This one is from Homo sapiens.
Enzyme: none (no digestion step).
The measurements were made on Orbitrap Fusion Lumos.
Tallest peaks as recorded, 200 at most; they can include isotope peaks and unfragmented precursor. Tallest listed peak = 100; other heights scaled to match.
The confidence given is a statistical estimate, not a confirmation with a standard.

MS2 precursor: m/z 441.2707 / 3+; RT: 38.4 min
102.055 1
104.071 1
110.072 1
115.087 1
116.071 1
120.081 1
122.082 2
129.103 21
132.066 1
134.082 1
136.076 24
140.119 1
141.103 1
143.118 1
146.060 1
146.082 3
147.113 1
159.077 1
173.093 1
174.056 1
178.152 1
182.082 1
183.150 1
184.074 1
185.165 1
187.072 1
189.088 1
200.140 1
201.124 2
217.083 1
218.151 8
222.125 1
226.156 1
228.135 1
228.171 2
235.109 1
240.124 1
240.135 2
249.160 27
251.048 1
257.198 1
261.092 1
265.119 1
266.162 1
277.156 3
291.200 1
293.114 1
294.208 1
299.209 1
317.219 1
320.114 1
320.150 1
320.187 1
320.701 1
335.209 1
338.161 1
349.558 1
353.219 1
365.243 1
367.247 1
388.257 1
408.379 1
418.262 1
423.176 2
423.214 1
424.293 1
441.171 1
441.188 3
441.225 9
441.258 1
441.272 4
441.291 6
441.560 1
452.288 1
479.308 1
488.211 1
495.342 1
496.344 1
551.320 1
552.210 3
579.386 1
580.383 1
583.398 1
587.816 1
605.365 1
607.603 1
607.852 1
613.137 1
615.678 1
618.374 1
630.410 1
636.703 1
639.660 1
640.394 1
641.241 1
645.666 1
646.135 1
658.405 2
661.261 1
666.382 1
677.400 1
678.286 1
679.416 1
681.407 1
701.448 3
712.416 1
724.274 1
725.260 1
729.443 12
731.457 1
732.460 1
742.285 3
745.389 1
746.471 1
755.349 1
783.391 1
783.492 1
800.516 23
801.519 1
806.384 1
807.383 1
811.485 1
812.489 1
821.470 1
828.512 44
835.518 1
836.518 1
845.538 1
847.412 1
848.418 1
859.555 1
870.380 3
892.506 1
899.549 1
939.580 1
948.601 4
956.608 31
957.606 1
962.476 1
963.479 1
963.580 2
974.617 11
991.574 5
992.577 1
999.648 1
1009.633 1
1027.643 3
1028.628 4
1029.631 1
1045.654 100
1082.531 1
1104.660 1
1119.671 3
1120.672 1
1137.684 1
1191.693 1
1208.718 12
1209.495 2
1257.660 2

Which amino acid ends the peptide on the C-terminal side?
The residue is alanine (A).

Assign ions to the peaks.
218.151 y2, 317.219 y3, 388.257 y4, 551.320 y5, 679.416 y6, 835.518 y7, 418.262 y7 2+, 948.601 y8, 1045.654 y9, 1208.718 y10, 277.156 b2, 1104.660 b9, 200.140 y2-H2O, 201.124 y2-NH3, 299.209 y3-H2O, 1028.628 y9-NH3, 1191.693 y10-NH3, 249.160 a2, 441.272 parent 3+, 228.171 int(VK), 235.109 int(YA), 367.247 int(PLR), 495.342 int(PLRK), 658.405 int(PLRKY), 729.443 int(PLRKYA), 136.076 immonium Y, 496.344 int(PLRK) 13C, 836.518 y7 13C, 1029.631 y9-NH3 13C

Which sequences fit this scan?
LYPLRKYAVKA (secure)

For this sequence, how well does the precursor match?
A theoretical m/z of 441.2712 puts the error at -1.1 ppm.

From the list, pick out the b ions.
b2 and b9.